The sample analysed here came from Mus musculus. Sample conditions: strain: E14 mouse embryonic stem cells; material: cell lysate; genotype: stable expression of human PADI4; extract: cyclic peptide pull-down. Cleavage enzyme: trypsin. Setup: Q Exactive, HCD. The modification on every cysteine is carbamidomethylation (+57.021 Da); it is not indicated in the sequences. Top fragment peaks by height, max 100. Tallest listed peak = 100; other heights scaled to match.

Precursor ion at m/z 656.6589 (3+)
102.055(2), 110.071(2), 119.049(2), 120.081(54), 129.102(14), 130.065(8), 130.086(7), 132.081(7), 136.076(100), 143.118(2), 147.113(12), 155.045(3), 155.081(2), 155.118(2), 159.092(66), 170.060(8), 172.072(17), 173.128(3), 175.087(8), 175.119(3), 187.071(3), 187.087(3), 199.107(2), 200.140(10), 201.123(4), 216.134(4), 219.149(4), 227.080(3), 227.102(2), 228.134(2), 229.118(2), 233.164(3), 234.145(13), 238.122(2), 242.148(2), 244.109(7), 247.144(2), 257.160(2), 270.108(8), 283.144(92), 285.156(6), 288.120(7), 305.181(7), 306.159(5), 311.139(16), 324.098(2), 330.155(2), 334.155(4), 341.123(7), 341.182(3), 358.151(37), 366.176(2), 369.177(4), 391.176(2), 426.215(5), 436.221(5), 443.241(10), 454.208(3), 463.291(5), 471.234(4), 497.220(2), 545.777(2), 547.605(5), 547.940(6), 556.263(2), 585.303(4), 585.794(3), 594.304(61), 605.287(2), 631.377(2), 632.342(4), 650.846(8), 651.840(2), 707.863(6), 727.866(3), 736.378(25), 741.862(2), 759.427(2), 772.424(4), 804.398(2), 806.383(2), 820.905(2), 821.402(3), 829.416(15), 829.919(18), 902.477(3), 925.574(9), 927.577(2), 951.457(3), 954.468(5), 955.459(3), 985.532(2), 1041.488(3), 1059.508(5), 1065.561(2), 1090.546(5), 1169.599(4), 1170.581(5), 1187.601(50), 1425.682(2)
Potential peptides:
1) YFWGNLPGMNRPVMASK (prob. 99%)
Molecular formula: C90H134N24O22S2
Calculated mass: 1966.9546 Da
Precursor mass error: +0.1 ppm
Intensity explained: 77%
Cleavages seen: 12 of 16
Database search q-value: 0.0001
Neutral mass: 1966.955 Da
Order taken from the database: Y1-F2, G8-M9, N10-R11, P12-V13
Labelled peaks: 120.081: immonium F | 129.102: y1-H2O | 130.086: y1-NH3 | 136.076: immonium Y | 147.113: y1 | 155.081: internal-PG | 159.092: immonium W | 172.072: internal-GN | 200.140: internal-NL-CO | 216.134: y2-H2O | 228.134: internal-NL | 234.145: y2 | 244.109: internal-WG | 283.144: a2 | 285.156: internal-GNL | 305.181: y3 | 306.159: internal-FW-CO | 311.139: b2 | 334.155: internal-FW | 358.151: internal-WGN | 391.176: internal-FWG | 436.221: y4 | 471.234: internal-WGNL | 497.220: b3 | 545.777: y10++ | 556.263: internal-PGMNR | 585.303: y11-H2O++ | 585.794: y11-NH3++ | 594.304: y11++ | 632.342: y6 | 650.846: y12++ | 707.863: y13++ | 727.866: y14-NH3++ | 736.378: y14++ | 820.905: y15-NH3++ | 821.402: y15-NH3++ iso1 | 829.416: y15++ | 829.919: y15++ iso1 | 902.477: y8 | 1090.546: y10 | 1169.599: y11-H2O | 1170.581: y11-NH3 | 1187.601: y11